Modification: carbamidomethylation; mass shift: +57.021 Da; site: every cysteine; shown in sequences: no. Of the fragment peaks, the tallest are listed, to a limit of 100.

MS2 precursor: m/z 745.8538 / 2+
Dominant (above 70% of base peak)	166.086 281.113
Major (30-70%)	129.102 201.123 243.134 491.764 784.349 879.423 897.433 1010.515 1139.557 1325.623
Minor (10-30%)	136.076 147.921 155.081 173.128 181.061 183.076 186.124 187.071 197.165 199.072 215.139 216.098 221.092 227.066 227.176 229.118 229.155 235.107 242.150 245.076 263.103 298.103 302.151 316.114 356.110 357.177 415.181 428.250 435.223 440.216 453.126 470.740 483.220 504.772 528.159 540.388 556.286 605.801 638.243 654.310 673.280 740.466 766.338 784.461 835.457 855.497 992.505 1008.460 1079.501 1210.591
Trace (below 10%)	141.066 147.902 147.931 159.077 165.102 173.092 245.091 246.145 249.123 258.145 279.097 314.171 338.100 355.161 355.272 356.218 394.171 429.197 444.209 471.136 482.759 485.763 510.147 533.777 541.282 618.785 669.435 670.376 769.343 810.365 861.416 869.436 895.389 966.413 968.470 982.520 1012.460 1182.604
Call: [Gln->pyro-Glu]-QDEDGKKLIEADF
Conf.: 0.99
Chemical formula: C65H99N15O25; Precursor mass error: -0.4 ppm; Matched intensity: 53%; Backbone bonds with an ion: 11 of 12; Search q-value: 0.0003; Protein match: Large ribosomal subunit protein uL3 (rpl-3, P50880); Position in protein: 138-150; Protein's organism: Caenorhabditis elegans
Peak assignments: 159.077 (internal AD-CO), 166.086 (y1), 186.124 (internal GK), 187.071 (internal AD), 199.072 (a2), 215.139 (internal IE-CO), 227.066 (b2), 227.176 (internal LI), 243.134 (internal IE), 245.076 (internal DE), 263.103 (y2-H2O), 281.113 (y2), 298.103 (internal EAD-H2O), 314.171 (internal IEA), 316.114 (internal EAD), 338.100 (b3-H2O), 355.272 (internal KLI), 356.110 (b3), 356.218 (internal LIE), 429.197 (internal IEAD), 440.216 (b8-H2O^2+), 453.126 (b4-H2O), 471.136 (b4), 510.147 (b5-H2O), 528.159 (b5), 605.801 (b11^2+), 638.243 (b6-H2O), 654.310 (b12-H2O^2+), 766.338 (b7-H2O), 784.349 (b7), 835.457 (y7), 869.436 (a8), 879.423 (b8-H2O), 897.433 (b8), 982.520 (a9), 992.505 (b9-H2O), 1010.515 (b9), 1139.557 (b10), 1182.604 (a11), 1210.591 (b11), 1325.623 (b12)

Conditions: Sample: Caenorhabditis elegans. Recorded for this sample: strain: syp-4::ha(ie29); gfp::cosa-1(meIs8); genotype: HA-tagged SYP-4, GFP-tagged COSA-1; material: meiotic nuclei from germline; time: young adult (48 hours after L1); medium: peptone-enriched nematode growth medium with E. coli OP50; treatment: bait: anti-HA antibody (SYP-4::HA); extract: anti-HA immunoprecipitation, in-gel digestion. Digestion protease: chymotrypsin.